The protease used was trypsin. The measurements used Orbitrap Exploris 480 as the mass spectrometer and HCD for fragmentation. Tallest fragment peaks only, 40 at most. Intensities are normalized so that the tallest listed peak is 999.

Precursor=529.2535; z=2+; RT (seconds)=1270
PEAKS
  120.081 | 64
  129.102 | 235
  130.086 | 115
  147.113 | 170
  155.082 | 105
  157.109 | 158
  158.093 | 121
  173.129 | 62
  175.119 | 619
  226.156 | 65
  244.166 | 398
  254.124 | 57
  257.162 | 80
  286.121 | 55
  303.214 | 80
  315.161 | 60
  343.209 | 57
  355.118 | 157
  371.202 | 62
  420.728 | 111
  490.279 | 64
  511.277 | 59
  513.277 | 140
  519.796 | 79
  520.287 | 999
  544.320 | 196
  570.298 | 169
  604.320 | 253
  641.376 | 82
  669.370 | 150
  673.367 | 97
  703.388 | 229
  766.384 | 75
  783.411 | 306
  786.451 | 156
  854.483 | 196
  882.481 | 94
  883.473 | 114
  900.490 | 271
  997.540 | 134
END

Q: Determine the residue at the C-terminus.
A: R, that is, arginine.

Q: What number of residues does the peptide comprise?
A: 9 residues.

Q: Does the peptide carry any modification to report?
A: Yes. Modification entry: carbamidomethylation on C1.

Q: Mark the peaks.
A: 120.08 is Imm-F | 157.11 is y1-H2O | 158.09 is y1-NH3 | 175.12 is y1 | 343.21 is y3 | 355.12 is b3 | 420.73 is y7 2+ | 490.28 is y4 | 604.32 is y5 | 703.39 is y6

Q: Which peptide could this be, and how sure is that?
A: C[+57.0215]GHVNFPAR 99%

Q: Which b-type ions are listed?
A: b3.

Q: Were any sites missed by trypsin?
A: No missed sites.